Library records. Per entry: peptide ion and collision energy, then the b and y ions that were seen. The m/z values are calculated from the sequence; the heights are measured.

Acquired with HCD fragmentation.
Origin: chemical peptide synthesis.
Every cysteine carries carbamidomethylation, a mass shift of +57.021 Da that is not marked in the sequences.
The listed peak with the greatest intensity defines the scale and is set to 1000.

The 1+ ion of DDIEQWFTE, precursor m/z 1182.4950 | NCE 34
Masse 148.060, Int. 49 <y1>
Masse 231.061, Int. 256 <b2>
Masse 249.108, Int. 313 <y2>
Masse 344.145, Int. 1000 <b3>
Masse 396.177, Int. 88 <y3>
Masse 473.188, Int. 786 <b4>
Masse 582.256, Int. 66 <y4>
Masse 601.246, Int. 396 <b5>
Masse 710.314, Int. 10 <y5>
Masse 787.326, Int. 399 <b6>
Masse 934.394, Int. 96 <b7>
Masse 1035.442, Int. 17 <b8>

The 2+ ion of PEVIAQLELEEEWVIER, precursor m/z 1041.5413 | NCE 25
Masse 175.119, Int. 202 <y1>
Masse 227.103, Int. 381 <b2>
Masse 304.162, Int. 261 <y2>
Masse 326.171, Int. 997 <b3>
Masse 417.246, Int. 462 <y3>
Masse 439.255, Int. 547 <b4>
Masse 510.292, Int. 311 <b5>
Masse 516.314, Int. 236 <y4>
Masse 638.351, Int. 522 <b6>
Masse 702.393, Int. 212 <y5>
Masse 751.435, Int. 486 <b7>
Masse 831.436, Int. 160 <y6>
Masse 880.477, Int. 426 <b8>
Masse 928.494, Int. 60 <y15^2>
Masse 960.479, Int. 355 <y7>
Masse 993.562, Int. 213 <b9>
Masse 1089.521, Int. 547 <y8>
Masse 1122.604, Int. 135 <b10>
Masse 1202.605, Int. 656 <y9>
Masse 1251.647, Int. 71 <b11>
Masse 1331.648, Int. 1000 <y10>
Masse 1380.689, Int. 77 <b12>
Masse 1444.732, Int. 854 <y11>
Masse 1572.790, Int. 517 <y12>
Masse 1643.828, Int. 845 <y13>
Masse 1665.837, Int. 57 <b14>
Masse 1756.912, Int. 233 <y14>

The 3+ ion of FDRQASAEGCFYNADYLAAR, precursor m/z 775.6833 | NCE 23
Masse 175.119, Int. 71 <y1>
Masse 246.156, Int. 166 <y2>
Masse 317.193, Int. 256 <y3>
Masse 430.277, Int. 222 <y4>
Masse 447.227, Int. 47 <y8^2>
Masse 453.209, Int. 64 <b8^2>
Masse 481.720, Int. 53 <b9^2>
Masse 528.759, Int. 176 <y9^2>
Masse 547.262, Int. 22 <b4>
Masse 561.735, Int. 350 <b10^2>
Masse 593.341, Int. 251 <y5>
Masse 602.293, Int. 209 <y10^2>
Masse 618.299, Int. 102 <b5>
Masse 635.269, Int. 323 <b11^2>
Masse 682.309, Int. 84 <y11^2>
Masse 705.331, Int. 91 <b6>
Masse 708.367, Int. 502 <y6>
Masse 710.819, Int. 97 <y12^2>
Masse 716.801, Int. 292 <b12^2>
Masse 773.823, Int. 278 <b13^2>
Masse 779.405, Int. 606 <y7>
Masse 809.341, Int. 436 <b14^2>
Masse 866.855, Int. 121 <b15^2>
Masse 893.448, Int. 1000 <y8>
Masse 905.411, Int. 293 <b8>
Masse 948.386, Int. 72 <b16^2>
Masse 962.433, Int. 174 <b9>
Masse 1004.928, Int. 70 <b17^2>
Masse 1056.511, Int. 689 <y9>
Masse 1122.463, Int. 295 <b10>
Masse 1203.579, Int. 251 <y10>
Masse 1269.532, Int. 201 <b11>
Masse 1420.631, Int. 25 <y12>
Masse 1432.595, Int. 29 <b12>

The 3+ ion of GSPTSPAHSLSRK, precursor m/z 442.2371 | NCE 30
Masse 145.061, Int. 272 <b2>
Masse 147.113, Int. 56 <y1>
Masse 295.685, Int. 39 <y5^2>
Masse 303.214, Int. 10 <y2>
Masse 364.214, Int. 257 <y6^2>
Masse 390.246, Int. 73 <y3>
Masse 399.733, Int. 58 <y7^2>
Masse 448.259, Int. 699 <y8^2>
Masse 468.233, Int. 12 <b10^2>
Masse 491.775, Int. 815 <y9^2>
Masse 503.330, Int. 119 <y4>
Masse 542.299, Int. 1000 <y10^2>
Masse 590.362, Int. 528 <y5>
Masse 590.825, Int. 861 <y11^2>
Masse 727.421, Int. 149 <y6>
Masse 798.458, Int. 64 <y7>
Masse 895.511, Int. 200 <y8>
Masse 982.543, Int. 66 <y9>
Masse 1083.591, Int. 18 <y10>

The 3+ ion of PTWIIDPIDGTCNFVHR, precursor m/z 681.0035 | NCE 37
Masse 175.119, Int. 836 <y1>
Masse 199.108, Int. 552 <b2>
Masse 312.178, Int. 566 <y2>
Masse 385.187, Int. 672 <b3>
Masse 411.246, Int. 336 <y3>
Masse 416.698, Int. 44 <y6^2>
Masse 495.732, Int. 38 <y8^2>
Masse 498.271, Int. 456 <b4>
Masse 553.246, Int. 72 <y9^2>
Masse 558.315, Int. 245 <y4>
Masse 611.355, Int. 146 <b5>
Masse 658.314, Int. 385 <y11^2>
Masse 672.358, Int. 356 <y5>
Masse 715.828, Int. 66 <y12^2>
Masse 726.382, Int. 457 <b6>
Masse 823.435, Int. 86 <b7>
Masse 832.388, Int. 409 <y6>
Masse 933.436, Int. 158 <y7>
Masse 936.519, Int. 53 <b8>
Masse 990.457, Int. 787 <y8>
Masse 1105.484, Int. 1000 <y9>
Masse 1218.568, Int. 140 <y10>
Masse 1315.621, Int. 480 <y11>
Masse 1430.648, Int. 105 <y12>
Masse 1543.732, Int. 78 <y13>

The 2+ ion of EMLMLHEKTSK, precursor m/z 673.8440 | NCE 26
Masse 147.113, Int. 197 <y1>
Masse 234.145, Int. 234 <y2>
Masse 261.090, Int. 648 <b2>
Masse 335.193, Int. 281 <y3>
Masse 365.198, Int. 33 <y6^2>
Masse 374.174, Int. 594 <b3>
Masse 421.740, Int. 111 <y7^2>
Masse 463.287, Int. 235 <y4>
Masse 487.260, Int. 254 <y8^2>
Masse 505.215, Int. 219 <b4>
Masse 543.802, Int. 737 <y9^2>
Masse 592.330, Int. 350 <y5>
Masse 600.791, Int. 117 <b10^2>
Masse 609.323, Int. 400 <y10^2>
Masse 618.299, Int. 96 <b5>
Masse 729.389, Int. 1000 <y6>
Masse 755.358, Int. 130 <b6>
Masse 842.473, Int. 743 <y7>
Masse 884.400, Int. 196 <b7>
Masse 973.514, Int. 775 <y8>
Masse 1012.495, Int. 120 <b8>
Masse 1086.598, Int. 342 <y9>
Masse 1113.543, Int. 95 <b9>
Masse 1200.575, Int. 144 <b10>

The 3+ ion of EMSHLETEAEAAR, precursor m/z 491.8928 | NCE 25
Masse 175.119, Int. 149 <y1>
Masse 246.156, Int. 172 <y2>
Masse 259.140, Int. 132 <y5^2>
Masse 317.193, Int. 659 <y3>
Masse 374.185, Int. 42 <y7^2>
Masse 446.236, Int. 721 <y4>
Masse 479.203, Int. 40 <b8^2>
Masse 517.273, Int. 1000 <y5>
Masse 607.294, Int. 118 <y11^2>
Masse 646.315, Int. 200 <y6>
Masse 672.814, Int. 44 <y12^2>
Masse 727.308, Int. 85 <b6>
Masse 747.363, Int. 107 <y7>
Masse 828.356, Int. 35 <b7>
Masse 957.398, Int. 93 <b8>
Masse 1028.435, Int. 53 <b9>

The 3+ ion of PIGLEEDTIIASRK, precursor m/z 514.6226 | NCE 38
Masse 147.113, Int. 99 <y1>
Masse 211.144, Int. 162 <b2>
Masse 231.145, Int. 22 <y4^2>
Masse 268.166, Int. 166 <b3>
Masse 287.687, Int. 76 <y5^2>
Masse 303.214, Int. 22 <y2>
Masse 344.229, Int. 22 <y6^2>
Masse 381.250, Int. 122 <b4>
Masse 390.246, Int. 173 <y3>
Masse 394.753, Int. 16 <y7^2>
Masse 452.267, Int. 9 <y8^2>
Masse 461.283, Int. 799 <y4>
Masse 510.292, Int. 129 <b5>
Masse 516.788, Int. 13 <y9^2>
Masse 574.367, Int. 1000 <y5>
Masse 581.309, Int. 23 <y10^2>
Masse 639.335, Int. 106 <b6>
Masse 666.362, Int. 41 <y12^2>
Masse 687.451, Int. 181 <y6>
Masse 754.362, Int. 168 <b7>
Masse 788.499, Int. 93 <y7>
Masse 855.409, Int. 59 <b8>
Masse 903.526, Int. 76 <y8>
Masse 1032.568, Int. 65 <y9>
Masse 1161.611, Int. 51 <y10>

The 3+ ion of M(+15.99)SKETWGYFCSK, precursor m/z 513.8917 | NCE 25
Masse 147.113, Int. 32 <y1>
Masse 234.145, Int. 66 <y2>
Masse 235.075, Int. 23 <b2>
Masse 271.126, Int. 75 <y4^2>
Masse 297.134, Int. 15 <b5^2>
Masse 352.657, Int. 178 <y5^2>
Masse 363.170, Int. 13 <b3>
Masse 381.168, Int. 146 <y6^2>
Masse 390.173, Int. 166 <b6^2>
Masse 394.175, Int. 214 <y3>
Masse 418.684, Int. 62 <b7^2>
Masse 474.208, Int. 53 <y7^2>
Masse 492.212, Int. 43 <b4>
Masse 500.216, Int. 27 <b8^2>
Masse 524.732, Int. 4 <y8^2>
Masse 541.244, Int. 850 <y4>
Masse 593.260, Int. 259 <b5>
Masse 653.300, Int. 33 <y10^2>
Masse 696.816, Int. 70 <y11^2>
Masse 704.307, Int. 346 <y5>
Masse 761.329, Int. 1000 <y6>
Masse 779.339, Int. 83 <b6>
Masse 836.361, Int. 156 <b7>
Masse 947.408, Int. 36 <y7>
Masse 999.424, Int. 28 <b8>
Masse 1048.456, Int. 13 <y8>
Masse 1177.498, Int. 13 <y9>

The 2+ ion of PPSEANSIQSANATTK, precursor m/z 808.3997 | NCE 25
Masse 147.113, Int. 131 <y1>
Masse 195.113, Int. 44 <b2>
Masse 248.160, Int. 301 <y2>
Masse 282.145, Int. 74 <b3>
Masse 349.208, Int. 295 <y3>
Masse 411.187, Int. 141 <b4>
Masse 420.245, Int. 128 <y4>
Masse 482.225, Int. 140 <b5>
Masse 534.288, Int. 174 <y5>
Masse 596.267, Int. 110 <b6>
Masse 605.325, Int. 84 <y6>
Masse 667.831, Int. 31 <y13^2>
Masse 683.299, Int. 100 <b7>
Masse 692.357, Int. 241 <y7>
Masse 711.347, Int. 53 <y14^2>
Masse 759.873, Int. 1000 <y15^2>
Masse 796.384, Int. 231 <b8>
Masse 820.416, Int. 278 <y8>
Masse 924.442, Int. 193 <b9>
Masse 933.500, Int. 120 <y9>
Masse 1011.474, Int. 83 <b10>
Masse 1020.532, Int. 151 <y10>
Masse 1082.511, Int. 114 <b11>
Masse 1134.575, Int. 117 <y11>
Masse 1196.554, Int. 66 <b12>
Masse 1205.612, Int. 133 <y12>
Masse 1267.591, Int. 84 <b13>
Masse 1334.655, Int. 61 <y13>
Masse 1368.639, Int. 95 <b14>
Masse 1421.687, Int. 70 <y14>
Masse 1469.687, Int. 33 <b15>
Masse 1518.740, Int. 77 <y15>

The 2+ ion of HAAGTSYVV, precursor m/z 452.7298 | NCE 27
Masse 118.086, Int. 289 <y1>
Masse 209.103, Int. 35 <b2>
Masse 217.155, Int. 176 <y2>
Masse 525.242, Int. 333 <b6>
Masse 688.305, Int. 1000 <b7>
Masse 787.373, Int. 329 <b8>

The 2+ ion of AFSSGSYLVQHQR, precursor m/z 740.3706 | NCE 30
Masse 175.119, Int. 193 <y1>
Masse 219.113, Int. 560 <b2>
Masse 303.178, Int. 319 <y2>
Masse 306.145, Int. 185 <b3>
Masse 390.727, Int. 37 <y6^2>
Masse 440.236, Int. 540 <y3>
Masse 450.198, Int. 23 <b5>
Masse 472.259, Int. 75 <y7^2>
Masse 515.775, Int. 121 <y8^2>
Masse 537.230, Int. 55 <b6>
Masse 544.286, Int. 235 <y9^2>
Masse 568.295, Int. 917 <y4>
Masse 587.802, Int. 389 <y10^2>
Masse 631.318, Int. 895 <y11^2>
Masse 667.363, Int. 888 <y5>
Masse 700.294, Int. 52 <b7>
Masse 704.852, Int. 248 <y12^2>
Masse 780.448, Int. 795 <y6>
Masse 813.378, Int. 75 <b8>
Masse 912.446, Int. 43 <b9>
Masse 943.511, Int. 570 <y7>
Masse 1030.543, Int. 419 <y8>
Masse 1040.505, Int. 20 <b10>
Masse 1087.564, Int. 728 <y9>
Masse 1174.596, Int. 532 <y10>
Masse 1177.564, Int. 45 <b11>
Masse 1261.628, Int. 1000 <y11>
Masse 1305.622, Int. 21 <b12>

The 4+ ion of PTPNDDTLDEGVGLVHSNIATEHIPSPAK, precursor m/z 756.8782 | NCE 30
Masse 147.113, Int. 231 <y1>
Masse 199.108, Int. 589 <b2>
Masse 218.150, Int. 40 <y2>
Masse 315.203, Int. 307 <y3>
Masse 375.219, Int. 169 <y7^2>
Masse 402.235, Int. 71 <y4>
Masse 410.203, Int. 29 <b4>
Masse 439.740, Int. 29 <y8^2>
Masse 490.264, Int. 64 <y9^2>
Masse 499.287, Int. 1000 <y5>
Masse 501.263, Int. 91 <y14^3>
Masse 525.230, Int. 73 <b5>
Masse 525.783, Int. 49 <y10^2>
Masse 534.286, Int. 52 <y15^3>
Masse 571.981, Int. 19 <y16^3>
Masse 590.988, Int. 160 <y17^3>
Masse 612.372, Int. 165 <y6>
Masse 624.011, Int. 55 <y18^3>
Masse 639.346, Int. 40 <y12^2>
Masse 640.257, Int. 83 <b6>
Masse 643.018, Int. 88 <y19^3>
Masse 682.862, Int. 157 <y13^2>
Masse 686.032, Int. 52 <y20^3>
Masse 724.375, Int. 146 <y21^3>
Masse 741.305, Int. 89 <b7>
Masse 749.430, Int. 139 <y7>
Masse 751.392, Int. 564 <y14^2>
Masse 762.069, Int. 59 <y22^3>
Masse 800.926, Int. 223 <y15^2>
Masse 854.389, Int. 90 <b8>
Masse 857.468, Int. 66 <y16^2>
Masse 878.473, Int. 88 <y8>
Masse 885.979, Int. 441 <y17^2>
Masse 931.432, Int. 60 <b18^2>
Masse 935.513, Int. 65 <y18^2>
Masse 942.802, Int. 455 <y27^3>
Masse 964.023, Int. 234 <y19^2>
Masse 969.416, Int. 92 <b9>
Masse 976.484, Int. 73 <y28^3>
Masse 979.521, Int. 106 <y9>
Masse 1023.492, Int. 37 <b20^2>
Masse 1028.545, Int. 92 <y20^2>
Masse 1050.558, Int. 120 <y10>
Masse 1086.058, Int. 191 <y21^2>
Masse 1142.600, Int. 76 <y22^2>
Masse 1155.480, Int. 75 <b11>
Masse 1193.124, Int. 66 <y23^2>
Masse 1277.685, Int. 39 <y12>
Masse 1364.717, Int. 58 <y13>

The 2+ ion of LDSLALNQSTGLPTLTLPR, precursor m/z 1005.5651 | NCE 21
Masse 175.119, Int. 39 <y1>
Masse 272.172, Int. 466 <y2>
Masse 316.150, Int. 37 <b3>
Masse 385.256, Int. 224 <y3>
Masse 486.303, Int. 237 <y4>
Masse 500.271, Int. 136 <b5>
Masse 599.388, Int. 86 <y5>
Masse 613.356, Int. 146 <b6>
Masse 727.398, Int. 64 <b7>
Masse 797.488, Int. 1000 <y7>
Masse 855.457, Int. 138 <b8>
Masse 910.572, Int. 70 <y8>
Masse 942.489, Int. 58 <b9>
Masse 967.594, Int. 244 <y9>
Masse 1043.537, Int. 56 <b10>
Masse 1068.641, Int. 134 <y10>
Masse 1155.673, Int. 226 <y11>
Masse 1213.642, Int. 292 <b12>
Masse 1283.732, Int. 109 <y12>
Masse 1397.775, Int. 283 <y13>
Masse 1510.859, Int. 96 <y14>
Masse 1581.896, Int. 72 <y15>